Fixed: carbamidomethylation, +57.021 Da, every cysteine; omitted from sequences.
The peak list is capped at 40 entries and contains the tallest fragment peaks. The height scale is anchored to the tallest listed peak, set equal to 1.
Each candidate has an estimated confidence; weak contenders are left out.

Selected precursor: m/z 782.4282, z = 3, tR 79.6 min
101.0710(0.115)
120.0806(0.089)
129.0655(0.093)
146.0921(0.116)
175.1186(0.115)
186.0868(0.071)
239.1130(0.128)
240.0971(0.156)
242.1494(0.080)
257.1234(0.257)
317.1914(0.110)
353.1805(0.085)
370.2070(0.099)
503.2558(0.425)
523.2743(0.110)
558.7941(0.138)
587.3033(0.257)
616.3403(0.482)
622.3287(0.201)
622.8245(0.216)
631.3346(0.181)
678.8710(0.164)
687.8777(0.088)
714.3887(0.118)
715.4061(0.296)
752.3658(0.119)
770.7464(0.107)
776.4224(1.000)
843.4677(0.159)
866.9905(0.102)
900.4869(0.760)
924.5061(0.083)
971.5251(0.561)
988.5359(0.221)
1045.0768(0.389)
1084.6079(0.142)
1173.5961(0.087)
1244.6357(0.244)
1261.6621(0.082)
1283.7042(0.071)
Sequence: QQIQDRPPVAGALAGQVLGEAAR
Estimated probability: 99%
Precursor error: +0.7 ppm | Intensity explained: 96% | Backbone bonds with an ion: 14 of 22 | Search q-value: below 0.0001 | Neutral mass: 2344.263 Da | Order not fixed by the main ion series: R6-V9, A10-A12, G19-E20
Fragment annotation: 776.4224 [precursor-H2O³⁺] | 900.4869 [y9] | 971.5251 [y10] | 616.3403 [y6] | 503.2558 [y5] | 1045.0768 [y21²⁺] | 715.4061 [y7] | 257.1234 [b2] | 587.3033 [b11-NH3²⁺] | 1244.6357 [b12-NH3] | 988.5359 [y20²⁺] | 622.8245 [b12-NH3²⁺] | 622.3287 [b12-H2O²⁺] | 631.3346 [b12²⁺] | 678.8710 [b13-H2O²⁺] | 843.4677 [y8] | 240.0971 [b2-NH3] | 1084.6079 [y11] | 558.7941 [b10-NH3²⁺] | 239.1130 [b2-H2O] | 752.3658 [b6-NH3] | 714.3887 [b14-H2O²⁺] | 175.1186 [y1] | 101.0710 [a1] | 317.1914 [y3] | 523.2743 [b9-NH3²⁺] | 866.9905 [y18²⁺] | 370.2070 [b3] | 129.0655 [internal AG] | 687.8777 [b13²⁺] | 1173.5961 [b11-NH3] | 353.1805 [b3-NH3] | 924.5061 [y19²⁺] | 1261.6621 [b12] | 242.1494 [internal QI] | 186.0868 [internal GQ] | 1283.7042 [y14]

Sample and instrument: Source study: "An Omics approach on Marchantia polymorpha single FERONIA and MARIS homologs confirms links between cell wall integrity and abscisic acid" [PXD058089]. Organism(s): Marchantia polymorpha. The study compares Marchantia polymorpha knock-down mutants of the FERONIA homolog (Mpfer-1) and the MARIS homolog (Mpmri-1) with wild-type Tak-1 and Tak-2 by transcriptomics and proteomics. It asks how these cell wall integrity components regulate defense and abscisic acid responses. The sample: run type: fraction series; material: thallus with rhizoids; pooled conditions: Tak-1, Tak-2, Mpfer-1, Mpmri-1; extract: strong cation exchange fractionation; fraction: SCX fraction 8. Digestion enzyme: trypsin. MS/MS on Q Exactive Plus, fragmentation by HCD.